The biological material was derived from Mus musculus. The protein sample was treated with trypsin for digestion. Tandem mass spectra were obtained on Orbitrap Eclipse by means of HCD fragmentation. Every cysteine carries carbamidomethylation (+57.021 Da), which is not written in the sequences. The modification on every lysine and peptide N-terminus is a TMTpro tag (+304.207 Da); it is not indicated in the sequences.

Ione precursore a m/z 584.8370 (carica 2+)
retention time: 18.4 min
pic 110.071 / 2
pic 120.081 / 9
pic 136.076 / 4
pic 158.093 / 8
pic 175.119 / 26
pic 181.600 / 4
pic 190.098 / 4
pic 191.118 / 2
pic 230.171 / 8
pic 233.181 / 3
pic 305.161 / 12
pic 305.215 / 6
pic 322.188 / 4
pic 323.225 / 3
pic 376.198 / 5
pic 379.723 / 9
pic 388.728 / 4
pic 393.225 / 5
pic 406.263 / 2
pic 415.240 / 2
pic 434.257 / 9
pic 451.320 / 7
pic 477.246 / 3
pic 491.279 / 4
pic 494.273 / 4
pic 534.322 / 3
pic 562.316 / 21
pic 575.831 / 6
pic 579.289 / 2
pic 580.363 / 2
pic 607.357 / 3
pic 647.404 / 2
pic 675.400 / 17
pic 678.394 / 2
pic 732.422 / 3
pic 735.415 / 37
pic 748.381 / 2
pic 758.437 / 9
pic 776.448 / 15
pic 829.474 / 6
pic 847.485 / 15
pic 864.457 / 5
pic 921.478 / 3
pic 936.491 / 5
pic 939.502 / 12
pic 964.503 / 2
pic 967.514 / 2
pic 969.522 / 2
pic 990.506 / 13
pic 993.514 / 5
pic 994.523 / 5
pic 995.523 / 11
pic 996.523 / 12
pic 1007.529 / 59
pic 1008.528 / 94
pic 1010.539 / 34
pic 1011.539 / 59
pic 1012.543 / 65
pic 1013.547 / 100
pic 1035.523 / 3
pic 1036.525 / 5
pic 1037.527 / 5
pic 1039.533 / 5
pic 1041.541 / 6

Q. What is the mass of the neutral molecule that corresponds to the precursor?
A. Computed: 1167.659 Da. Method: (m/z − 1.00728) × 2.

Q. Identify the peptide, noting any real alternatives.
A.
1. EGALTAFR, probability 99%

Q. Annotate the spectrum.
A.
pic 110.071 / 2 unknown
pic 120.081 / 9 imm. F
pic 136.076 / 4 unknown
pic 158.093 / 8 y(1)-NH3
pic 175.119 / 26 y(1)
pic 181.600 / 4 unknown
pic 190.098 / 4 unknown
pic 191.118 / 2 unknown
pic 230.171 / 8 unknown
pic 233.181 / 3 unknown
pic 305.161 / 12 y(2)-NH3
pic 305.215 / 6 cleaved tag
pic 322.188 / 4 y(2)
pic 323.225 / 3 unknown
pic 376.198 / 5 y(3)-NH3
pic 379.723 / 9 unknown
pic 388.728 / 4 unknown
pic 393.225 / 5 y(3)
pic 406.263 / 2 a(1)
pic 415.240 / 2 unknown
pic 434.257 / 9 b(1)
pic 451.320 / 7 unknown
pic 477.246 / 3 y(4)-NH3
pic 491.279 / 4 b(2)
pic 494.273 / 4 y(4)
pic 534.322 / 3 a(3)
pic 562.316 / 21 b(3)
pic 575.831 / 6 parent-H2O^2
pic 579.289 / 2 unknown
pic 580.363 / 2 unknown
pic 607.357 / 3 y(5)
pic 647.404 / 2 a(4)
pic 675.400 / 17 b(4)
pic 678.394 / 2 y(6)
pic 732.422 / 3 unknown
pic 735.415 / 37 y(7)
pic 748.381 / 2 unknown
pic 758.437 / 9 b(5)-H2O
pic 776.448 / 15 b(5)
pic 829.474 / 6 b(6)-H2O
pic 847.485 / 15 b(6)
pic 864.457 / 5 unknown
pic 921.478 / 3 unknown
pic 936.491 / 5 unknown
pic 939.502 / 12 unknown
pic 964.503 / 2 unknown
pic 967.514 / 2 unknown
pic 969.522 / 2 unknown
pic 990.506 / 13 unknown
pic 993.514 / 5 unknown
pic 994.523 / 5 unknown
pic 995.523 / 11 unknown
pic 996.523 / 12 unknown
pic 1007.529 / 59 unknown
pic 1008.528 / 94 unknown
pic 1010.539 / 34 unknown
pic 1011.539 / 59 unknown
pic 1012.543 / 65 unknown
pic 1013.547 / 100 unknown
pic 1035.523 / 3 unknown
pic 1036.525 / 5 unknown
pic 1037.527 / 5 unknown
pic 1039.533 / 5 unknown
pic 1041.541 / 6 unknown

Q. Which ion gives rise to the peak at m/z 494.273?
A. Ion y(4) is the peak at m/z 494.273: the last 4 residues (TAFR), charge 1+.

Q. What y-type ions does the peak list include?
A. y1, y2, y3, y4, y5, y6 and y7.

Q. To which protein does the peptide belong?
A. 26S proteasome non-ATPase regulatory subunit 6 (Psmd6, Q99JI4), residues 118 to 125.

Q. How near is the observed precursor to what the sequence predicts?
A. Since the calculated m/z is 584.8359, the error works out to +1.9 ppm.